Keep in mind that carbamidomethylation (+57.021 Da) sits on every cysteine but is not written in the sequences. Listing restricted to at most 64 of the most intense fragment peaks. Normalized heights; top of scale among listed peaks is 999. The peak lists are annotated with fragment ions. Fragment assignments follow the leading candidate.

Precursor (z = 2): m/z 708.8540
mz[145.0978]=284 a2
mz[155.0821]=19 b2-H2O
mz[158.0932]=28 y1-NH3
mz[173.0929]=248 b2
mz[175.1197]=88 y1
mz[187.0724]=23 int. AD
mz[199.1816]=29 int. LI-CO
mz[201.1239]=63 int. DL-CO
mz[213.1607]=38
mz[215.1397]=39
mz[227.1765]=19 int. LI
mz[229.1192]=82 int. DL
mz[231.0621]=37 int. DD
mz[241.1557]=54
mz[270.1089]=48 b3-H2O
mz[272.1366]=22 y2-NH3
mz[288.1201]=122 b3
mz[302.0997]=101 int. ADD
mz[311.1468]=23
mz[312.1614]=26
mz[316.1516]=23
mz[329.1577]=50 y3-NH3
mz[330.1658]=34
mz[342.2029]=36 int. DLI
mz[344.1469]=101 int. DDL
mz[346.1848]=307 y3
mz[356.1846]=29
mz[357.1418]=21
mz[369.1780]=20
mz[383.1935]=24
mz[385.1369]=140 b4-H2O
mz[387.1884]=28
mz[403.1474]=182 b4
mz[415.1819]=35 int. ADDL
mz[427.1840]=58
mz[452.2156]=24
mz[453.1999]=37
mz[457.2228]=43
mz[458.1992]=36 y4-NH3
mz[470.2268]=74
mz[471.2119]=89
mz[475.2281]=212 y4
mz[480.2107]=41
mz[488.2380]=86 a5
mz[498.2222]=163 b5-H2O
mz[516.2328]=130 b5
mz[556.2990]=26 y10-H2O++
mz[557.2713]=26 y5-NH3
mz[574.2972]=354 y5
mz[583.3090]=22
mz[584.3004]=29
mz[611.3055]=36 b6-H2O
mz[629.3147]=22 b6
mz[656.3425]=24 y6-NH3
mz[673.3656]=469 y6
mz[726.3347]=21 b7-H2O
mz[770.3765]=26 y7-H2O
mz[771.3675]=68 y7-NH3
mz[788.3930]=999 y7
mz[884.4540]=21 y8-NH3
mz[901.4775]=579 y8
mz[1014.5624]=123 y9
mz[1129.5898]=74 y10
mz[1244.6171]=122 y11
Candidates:
#1 TADDLIDVVEGNR, 99%
Precursor mass error: +3.0 ppm | Intensity explained: 88% | Protein: Developmentally-regulated GTP-binding protein 1 (DRG1, Q9Y295) | Position in protein: 226-238 | Taxon: Homo sapiens | Stretches of unproven order: T1-A2, G11-N12

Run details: The analysed material came from Homo sapiens. The peptide ions were fragmented by HCD.